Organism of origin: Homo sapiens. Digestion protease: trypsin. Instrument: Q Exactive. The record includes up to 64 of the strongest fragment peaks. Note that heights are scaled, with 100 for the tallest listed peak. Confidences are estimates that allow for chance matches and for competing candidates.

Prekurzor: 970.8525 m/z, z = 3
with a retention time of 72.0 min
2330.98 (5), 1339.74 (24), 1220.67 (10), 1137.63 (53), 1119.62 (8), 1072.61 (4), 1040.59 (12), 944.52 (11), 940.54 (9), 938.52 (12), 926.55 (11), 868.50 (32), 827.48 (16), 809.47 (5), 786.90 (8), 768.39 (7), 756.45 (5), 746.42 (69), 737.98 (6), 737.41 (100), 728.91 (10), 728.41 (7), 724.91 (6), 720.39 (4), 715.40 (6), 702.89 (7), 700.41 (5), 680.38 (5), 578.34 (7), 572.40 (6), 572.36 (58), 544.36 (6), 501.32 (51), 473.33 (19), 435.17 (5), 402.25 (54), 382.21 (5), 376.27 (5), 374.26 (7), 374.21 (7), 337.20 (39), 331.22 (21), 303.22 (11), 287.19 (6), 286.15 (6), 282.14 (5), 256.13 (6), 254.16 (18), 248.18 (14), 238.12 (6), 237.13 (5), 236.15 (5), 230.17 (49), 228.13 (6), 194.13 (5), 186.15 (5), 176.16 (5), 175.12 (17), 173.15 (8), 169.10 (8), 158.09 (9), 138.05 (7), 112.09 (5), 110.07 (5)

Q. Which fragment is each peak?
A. 175.12 y1+ +R | 374.21 y4+ +AGA | 700.41 y7+ +VNL | 868.50 y9+ +PA | 1137.63 y12+ +PTA | 331.22 b1+ +(tmt)-T | 402.25 b2+ +A | 501.32 b3+ +V | 572.36 b4+ +A | 756.45 b6+ +PS | 827.48 b7+ +A | 926.55 b8+ +V | 1040.59 b9+ +N | 1339.74 b12+ +LAD | 158.09 y1-NH3+ | 286.15 y3-NH3+ | 1119.62 y12-H2O+ | 1220.67 y13-H3PO4+ | 737.41 y15-H3PO4++ | 809.47 b7-H2O+ | 303.22 a1+ | 374.26 a2+ | 473.33 a3+ | 544.36 a4+ | 169.10 internal AP | 228.13 internal NL | 238.12 internal APS-H2O | 254.16 internal PR | 256.13 internal APS | 382.21 internal PAVN | 435.17 internal PRT(ph) | 112.09 imm. R-NH3 | 230.17 tag ion

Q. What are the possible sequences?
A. (tmt)-TAVAPSAVNLADPRT(ph)PTAPAVNLAGAR
Conf.: high

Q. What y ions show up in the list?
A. y1, y4, y7, y9 and y12.

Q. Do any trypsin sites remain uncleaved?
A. 1: after R14.